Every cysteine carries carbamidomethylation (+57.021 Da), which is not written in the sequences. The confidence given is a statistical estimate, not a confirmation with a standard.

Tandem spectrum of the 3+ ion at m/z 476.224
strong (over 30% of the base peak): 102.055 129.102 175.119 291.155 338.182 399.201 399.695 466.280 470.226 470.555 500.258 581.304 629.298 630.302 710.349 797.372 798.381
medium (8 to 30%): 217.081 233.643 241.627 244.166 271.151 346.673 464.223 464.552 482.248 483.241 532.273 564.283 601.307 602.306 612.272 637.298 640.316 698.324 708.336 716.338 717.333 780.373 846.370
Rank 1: TVPDSEAPPGWDR (90%)
Matched intensity: 34%
Bonds covered: 4 of 12
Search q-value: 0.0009
Protein: Protein transport protein Sec16A (SEC16A, O15027)
Measured neutral mass: 1425.650 Da
Order not shown by the fragments: T1-S5, A7-P8, P9-D12
Fragment assignments: y7 at 798.38 | precursor-NH3^3+ at 470.56 | y5 at 630.30 | y7^2+ at 399.70 | b8 at 797.37 | y1 at 175.12 | precursor-H2O^3+ at 470.23 | immonium E at 102.06 | y8^2+ at 464.22 | y7-H2O at 780.37

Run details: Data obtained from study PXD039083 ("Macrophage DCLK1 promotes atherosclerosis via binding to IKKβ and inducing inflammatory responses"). Organism(s): Homo sapiens. Experimental condition: strain: HEK293T; material: cell lysate immunoprecipitate; genotype: Flag-DCLK1 overexpression; extract: co-immunoprecipitation. Digestion was done with trypsin. Instrument used: Q Exactive Plus. Fragmentation used: HCD.